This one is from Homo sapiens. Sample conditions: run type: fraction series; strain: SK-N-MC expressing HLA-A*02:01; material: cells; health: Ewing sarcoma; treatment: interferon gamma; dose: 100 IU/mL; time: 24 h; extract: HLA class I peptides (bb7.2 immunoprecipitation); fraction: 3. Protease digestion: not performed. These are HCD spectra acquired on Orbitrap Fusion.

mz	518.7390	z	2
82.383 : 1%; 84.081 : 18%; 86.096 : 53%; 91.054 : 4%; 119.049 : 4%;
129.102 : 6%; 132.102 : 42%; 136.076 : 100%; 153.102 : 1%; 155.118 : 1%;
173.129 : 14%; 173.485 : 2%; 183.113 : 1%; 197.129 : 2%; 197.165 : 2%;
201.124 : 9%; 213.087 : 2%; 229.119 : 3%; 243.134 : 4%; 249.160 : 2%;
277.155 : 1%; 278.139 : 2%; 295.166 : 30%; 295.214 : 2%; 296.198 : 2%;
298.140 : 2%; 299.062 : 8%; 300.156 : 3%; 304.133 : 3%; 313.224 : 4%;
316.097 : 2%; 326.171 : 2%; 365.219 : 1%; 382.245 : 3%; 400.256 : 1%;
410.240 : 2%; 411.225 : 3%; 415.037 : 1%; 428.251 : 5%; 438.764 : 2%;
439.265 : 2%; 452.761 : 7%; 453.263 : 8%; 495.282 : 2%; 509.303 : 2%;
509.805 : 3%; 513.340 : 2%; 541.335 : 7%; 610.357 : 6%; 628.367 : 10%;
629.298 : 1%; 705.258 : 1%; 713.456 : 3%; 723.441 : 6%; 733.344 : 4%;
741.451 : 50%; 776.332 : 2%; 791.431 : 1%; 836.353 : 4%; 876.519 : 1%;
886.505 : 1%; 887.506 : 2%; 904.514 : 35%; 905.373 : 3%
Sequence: SLCPDLM(+15.99)EI
Assignment confidence: 0.99
Other candidates: n/a
Monoisotopic mass: 1035.4617 Da; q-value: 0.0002; Source protein: Nucleolar protein 11 (NOL11, Q9H8H0); Protein positions: 468-476
Ions assigned:
  86.10 immonium L/I
  132.10 y1
  173.13 a2
  183.11 b2-H2O
  201.12 b2
  243.13 y2-H2O
  304.13 b3
  316.10 CPD internal
  326.17 PDL internal
  629.30 b6
  733.34 y6
  776.33 b7
  836.35 y7
  905.37 b8
Probably mixed in: KALDLSLYL (2+), giving y2 295.17, b3 313.22, b4 428.25, y4 495.28, b5 541.34, b6 628.37, b7 741.45, b8 904.51